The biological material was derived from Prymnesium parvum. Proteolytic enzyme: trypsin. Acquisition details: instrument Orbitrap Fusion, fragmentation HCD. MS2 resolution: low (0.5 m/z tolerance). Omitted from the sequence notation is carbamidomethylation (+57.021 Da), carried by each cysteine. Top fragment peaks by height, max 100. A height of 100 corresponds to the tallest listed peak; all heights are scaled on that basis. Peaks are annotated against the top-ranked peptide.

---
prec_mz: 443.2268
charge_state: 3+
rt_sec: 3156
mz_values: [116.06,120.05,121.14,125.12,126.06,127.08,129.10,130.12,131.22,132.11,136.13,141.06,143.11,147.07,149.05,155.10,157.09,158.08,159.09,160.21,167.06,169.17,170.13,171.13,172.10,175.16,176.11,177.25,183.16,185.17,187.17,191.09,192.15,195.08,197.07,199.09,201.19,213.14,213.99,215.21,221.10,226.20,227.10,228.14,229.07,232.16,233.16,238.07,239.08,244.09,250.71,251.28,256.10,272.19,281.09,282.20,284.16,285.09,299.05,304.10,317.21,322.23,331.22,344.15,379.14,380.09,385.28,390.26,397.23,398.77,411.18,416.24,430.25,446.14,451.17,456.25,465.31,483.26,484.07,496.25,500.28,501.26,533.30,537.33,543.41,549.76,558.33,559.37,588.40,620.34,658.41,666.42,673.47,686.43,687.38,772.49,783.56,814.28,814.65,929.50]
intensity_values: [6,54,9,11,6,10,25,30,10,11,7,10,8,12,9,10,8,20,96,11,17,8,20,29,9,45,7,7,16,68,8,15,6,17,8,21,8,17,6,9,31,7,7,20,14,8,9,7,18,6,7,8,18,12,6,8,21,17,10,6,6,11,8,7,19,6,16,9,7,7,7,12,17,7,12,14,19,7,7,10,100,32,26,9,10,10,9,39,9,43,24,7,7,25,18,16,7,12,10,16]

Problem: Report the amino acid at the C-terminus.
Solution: Residue: arginine (R).

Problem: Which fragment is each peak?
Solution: y1-H2O = 157.09, y1-NH3 = 158.08, imm. W = 159.09, y1 = 175.16, a2 = 185.17, b2-H2O = 195.08, b2 = 213.14, y2-H2O = 228.14, y7 2+ = 379.14, y4 = 446.14, y9 2+ = 465.31, b4-H2O = 496.25, y5 = 533.30, y10 2+ = 558.33, y6 = 620.34, y8 = 814.28, y9 = 929.50

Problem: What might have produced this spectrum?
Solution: VIWDGHSSSIAR 0.99

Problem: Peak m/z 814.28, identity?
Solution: The peak at m/z 814.28 belongs to y8, i.e. the last 8 residues (GHSSSIAR), charge 1+.

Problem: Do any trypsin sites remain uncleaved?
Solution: None present.

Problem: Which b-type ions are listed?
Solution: b2.

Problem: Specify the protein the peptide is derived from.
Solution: SURP motif domain-containing protein (AB1Y20_019295, A0AB34JRE1), residues 445 to 456.